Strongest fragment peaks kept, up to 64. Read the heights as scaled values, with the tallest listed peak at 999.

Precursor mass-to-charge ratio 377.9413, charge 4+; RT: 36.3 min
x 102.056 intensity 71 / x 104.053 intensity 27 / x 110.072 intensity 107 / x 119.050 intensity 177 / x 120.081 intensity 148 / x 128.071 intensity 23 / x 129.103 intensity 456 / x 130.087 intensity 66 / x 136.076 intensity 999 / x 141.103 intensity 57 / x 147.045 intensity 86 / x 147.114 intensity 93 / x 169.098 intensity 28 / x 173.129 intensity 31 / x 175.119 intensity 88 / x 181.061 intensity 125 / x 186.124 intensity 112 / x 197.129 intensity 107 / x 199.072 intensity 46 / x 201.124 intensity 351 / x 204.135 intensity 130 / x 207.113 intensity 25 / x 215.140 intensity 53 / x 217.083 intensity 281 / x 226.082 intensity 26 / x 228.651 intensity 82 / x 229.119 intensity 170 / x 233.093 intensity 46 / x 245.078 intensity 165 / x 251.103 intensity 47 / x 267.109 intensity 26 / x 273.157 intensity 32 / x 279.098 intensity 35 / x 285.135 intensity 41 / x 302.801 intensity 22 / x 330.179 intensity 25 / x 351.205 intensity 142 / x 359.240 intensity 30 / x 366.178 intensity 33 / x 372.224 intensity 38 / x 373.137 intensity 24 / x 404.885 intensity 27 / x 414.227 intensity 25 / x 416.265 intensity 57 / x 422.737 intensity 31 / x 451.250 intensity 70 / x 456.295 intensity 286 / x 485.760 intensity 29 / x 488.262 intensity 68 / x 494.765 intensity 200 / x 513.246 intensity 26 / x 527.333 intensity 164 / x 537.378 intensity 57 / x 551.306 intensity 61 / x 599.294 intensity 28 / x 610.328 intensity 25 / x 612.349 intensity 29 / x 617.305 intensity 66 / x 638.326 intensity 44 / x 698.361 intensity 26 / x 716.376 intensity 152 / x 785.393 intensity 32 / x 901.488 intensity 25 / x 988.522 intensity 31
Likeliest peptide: YDEISGKVEHFGK, almost certain
Mods: none
Elemental formula: C68H101N17O22
Monoisotopic mass: 1507.7307 Da
Precursor error: +3.6 ppm
Intensity explained: 71%
Measured neutral mass: 1507.736 Da
Residues the ladder does not order: Y1-D2
Marked peaks:
102.06  imm. E
110.07  imm. H
120.08  imm. F
129.10  y1-H2O
130.09  y1-NH3
136.08  imm. Y
147.11  y1
173.13  int(IS-CO)
186.12  y2-H2O
201.12  int(IS)
204.14  y2
217.08  int(DE-CO)
229.12  int(VE)
245.08  int(DE)
251.10  a2
267.11  int(EH)
273.16  int(SGK)
279.10  b2
285.14  int(HF)
330.18  y9+++
351.21  y3
366.18  int(VEH)
372.22  int(SGKV)
414.23  y7-NH3++
422.74  y7++
451.25  y8++
485.76  y9-H2O++
488.26  y4
494.77  y9++
513.25  int(VEHF)
551.31  y10++
599.29  y5-H2O
617.31  y5
698.36  y6-H2O
716.38  y6
901.49  y8
988.52  y9

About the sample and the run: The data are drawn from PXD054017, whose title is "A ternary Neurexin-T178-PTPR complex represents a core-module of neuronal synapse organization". Species listed for the study: Mus musculus and Rattus norvegicus. Proteolysis: trypsin. Which fragmentation method? HCD.